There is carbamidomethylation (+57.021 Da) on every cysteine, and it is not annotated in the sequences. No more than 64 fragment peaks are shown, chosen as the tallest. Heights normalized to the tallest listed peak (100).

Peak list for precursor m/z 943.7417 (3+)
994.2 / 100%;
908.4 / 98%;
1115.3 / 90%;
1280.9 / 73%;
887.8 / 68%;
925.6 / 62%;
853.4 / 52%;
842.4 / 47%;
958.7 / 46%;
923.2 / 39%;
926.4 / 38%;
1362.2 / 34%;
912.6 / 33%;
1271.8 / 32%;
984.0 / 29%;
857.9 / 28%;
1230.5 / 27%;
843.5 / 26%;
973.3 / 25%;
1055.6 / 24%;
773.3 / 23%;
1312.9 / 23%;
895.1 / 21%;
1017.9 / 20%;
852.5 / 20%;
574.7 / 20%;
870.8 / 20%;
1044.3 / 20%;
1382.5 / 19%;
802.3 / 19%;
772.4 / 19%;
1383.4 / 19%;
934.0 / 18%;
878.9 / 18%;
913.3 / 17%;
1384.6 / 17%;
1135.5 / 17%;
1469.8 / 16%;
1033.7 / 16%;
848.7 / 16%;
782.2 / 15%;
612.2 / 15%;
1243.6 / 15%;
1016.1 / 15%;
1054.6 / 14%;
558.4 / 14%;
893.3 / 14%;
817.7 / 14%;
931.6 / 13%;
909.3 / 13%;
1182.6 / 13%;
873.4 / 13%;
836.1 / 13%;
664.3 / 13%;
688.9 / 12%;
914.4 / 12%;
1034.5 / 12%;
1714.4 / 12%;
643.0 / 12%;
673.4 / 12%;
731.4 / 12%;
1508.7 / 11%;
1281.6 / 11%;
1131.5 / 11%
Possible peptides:
1. FADQPASGAGAAADPFASAAAAADDDDLYS (probable, 90%)
Calculated mass: 2828.2049 Da | Mass error: -0.6 ppm | Matched intensity: 43% | Bonds covered: 13 of 29 | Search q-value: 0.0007 | Protein: Os03g0151800 protein (Os03g0151800, A0A8J8Y500) | Residues: 780-809 | Protein's organism: Oryza sativa | Neutral mass: 2828.203 Da | Order not shown by the fragments: F1-A11, F16-A17, S18-A19, D26-L28, Y29-S30
Marked peaks: 612.2 [y5] | 664.3 [b15²⁺] | 773.3 [b17²⁺] | 842.4 [y7] | 843.5 [y7+i] | 852.5 [b19²⁺] | 878.9 [b20-H2O²⁺] | 887.8 [b20²⁺] | 913.3 [y8] | 914.4 [y8+i] | 923.2 [b21²⁺] | 958.7 [b22²⁺] | 973.3 [b11] | 994.2 [b23²⁺] | 1044.3 [b12] | 1115.3 [b13] | 1230.5 [b14] | 1271.8 [b28-H2O²⁺] | 1280.9 [b28²⁺]

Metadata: Species: Oryza sativa. Shotgun proteogenomics of undifferentiated cultured rice cells to build a proteome database that maps peptides to the rice genome and finds novel gene features. Tryptic digests were analysed unfractionated or after strong cation exchange or isoelectric focusing fractionation. The digestion used trypsin. The peptide ions were fragmented by CID; the mass spectrometer was LTQ Orbitrap. Expect fragment mass errors of up to 0.5 m/z.